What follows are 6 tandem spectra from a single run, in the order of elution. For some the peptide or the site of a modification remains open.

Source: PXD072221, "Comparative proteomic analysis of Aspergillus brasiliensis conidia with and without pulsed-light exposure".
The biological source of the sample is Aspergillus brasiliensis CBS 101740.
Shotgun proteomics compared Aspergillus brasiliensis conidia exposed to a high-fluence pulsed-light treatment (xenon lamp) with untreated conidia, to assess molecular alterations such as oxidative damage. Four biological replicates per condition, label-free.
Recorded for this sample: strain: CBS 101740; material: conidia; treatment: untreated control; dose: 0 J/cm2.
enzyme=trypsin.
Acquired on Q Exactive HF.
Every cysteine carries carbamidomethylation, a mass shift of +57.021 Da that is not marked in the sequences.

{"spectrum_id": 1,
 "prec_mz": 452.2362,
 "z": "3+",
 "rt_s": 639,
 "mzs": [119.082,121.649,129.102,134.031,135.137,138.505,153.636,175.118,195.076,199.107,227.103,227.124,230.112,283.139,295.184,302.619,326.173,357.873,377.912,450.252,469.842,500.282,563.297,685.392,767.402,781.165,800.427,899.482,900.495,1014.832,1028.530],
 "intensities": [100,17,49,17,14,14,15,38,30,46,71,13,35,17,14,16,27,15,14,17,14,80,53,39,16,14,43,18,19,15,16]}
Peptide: not identified

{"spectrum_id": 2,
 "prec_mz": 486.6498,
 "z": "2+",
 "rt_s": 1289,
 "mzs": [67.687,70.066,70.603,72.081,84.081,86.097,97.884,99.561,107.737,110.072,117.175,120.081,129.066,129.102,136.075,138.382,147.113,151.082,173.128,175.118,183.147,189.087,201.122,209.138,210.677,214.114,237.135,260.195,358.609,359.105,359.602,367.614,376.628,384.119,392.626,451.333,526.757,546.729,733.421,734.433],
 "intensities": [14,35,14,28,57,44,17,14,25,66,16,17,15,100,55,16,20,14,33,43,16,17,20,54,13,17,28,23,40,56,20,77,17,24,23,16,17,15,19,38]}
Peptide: unassigned

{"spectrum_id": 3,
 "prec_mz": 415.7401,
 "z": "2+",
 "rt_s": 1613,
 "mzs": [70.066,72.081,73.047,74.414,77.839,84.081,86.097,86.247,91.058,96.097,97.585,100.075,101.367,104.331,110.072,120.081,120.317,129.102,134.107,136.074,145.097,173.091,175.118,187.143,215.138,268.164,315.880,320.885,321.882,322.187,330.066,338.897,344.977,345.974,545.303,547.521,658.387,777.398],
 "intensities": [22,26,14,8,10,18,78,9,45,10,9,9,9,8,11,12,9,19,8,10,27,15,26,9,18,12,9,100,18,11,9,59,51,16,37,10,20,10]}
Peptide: ATLEGLAR
Assignment confidence: possible
Lower-ranked matches: none close
Ion assignments: 175.118 y1, 545.303 y5, 658.387 y6, 173.091 b2, 268.164 b3-H2O, 145.097 a2, 86.097 immonium L/I

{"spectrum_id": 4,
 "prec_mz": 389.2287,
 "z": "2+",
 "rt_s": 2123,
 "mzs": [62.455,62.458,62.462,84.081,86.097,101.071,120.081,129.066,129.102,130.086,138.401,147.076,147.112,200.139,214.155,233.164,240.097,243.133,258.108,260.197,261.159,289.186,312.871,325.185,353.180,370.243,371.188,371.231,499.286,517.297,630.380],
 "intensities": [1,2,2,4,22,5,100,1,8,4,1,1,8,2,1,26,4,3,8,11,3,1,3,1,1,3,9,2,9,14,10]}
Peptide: FIGAIEK
Assignment confidence: possible
Lower-ranked matches: FIDAAIK (unlikely)
Another sequence also explains some of the peaks.
Ion assignments (top candidate): 147.112 y1, 517.297 y5, 630.380 y6, 261.159 b2, 129.102 y1-H2O, 130.086 y1-NH3, 371.231 y3-H2O, 499.286 y5-H2O, 233.164 a2, 101.071 int GA-CO, 129.066 int GA, 243.133 int IE, 84.081 immonium K-NH3, 86.097 immonium L/I, 120.081 immonium F

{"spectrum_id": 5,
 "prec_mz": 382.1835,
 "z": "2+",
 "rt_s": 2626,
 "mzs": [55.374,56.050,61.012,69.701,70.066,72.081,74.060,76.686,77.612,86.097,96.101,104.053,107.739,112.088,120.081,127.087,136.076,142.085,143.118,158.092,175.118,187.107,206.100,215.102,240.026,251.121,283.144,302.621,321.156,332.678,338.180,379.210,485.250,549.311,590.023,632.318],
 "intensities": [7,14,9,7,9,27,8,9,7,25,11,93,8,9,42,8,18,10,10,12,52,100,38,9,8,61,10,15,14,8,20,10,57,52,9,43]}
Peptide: unknown

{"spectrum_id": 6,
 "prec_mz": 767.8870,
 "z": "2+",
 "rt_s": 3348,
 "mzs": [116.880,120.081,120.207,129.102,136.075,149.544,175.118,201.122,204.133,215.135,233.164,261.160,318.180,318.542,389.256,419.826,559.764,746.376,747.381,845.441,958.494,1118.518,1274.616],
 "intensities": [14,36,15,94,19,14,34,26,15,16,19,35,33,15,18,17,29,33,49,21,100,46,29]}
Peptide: FLGVCPNSDVISAR
Assignment confidence: probable
Lower-ranked matches: none close
Modified residues: only the fixed ones | Calculated mass: 1533.7610 Da | Precursor mass error: -1.0 ppm | Cleavages seen: 5 of 13 | Source protein: mRNA cap guanine-N(7) methyltransferase (ASPBRDRAFT_36880, A0A1L9V1D2) | Location: 479-492
Ion assignments: 175.118 y1, 958.494 y9, 1118.518 y10, 559.764 y10 2+, 1274.616 y12, 261.160 b2, 318.180 b3, 233.164 a2, 201.122 int IS, 120.081 immonium F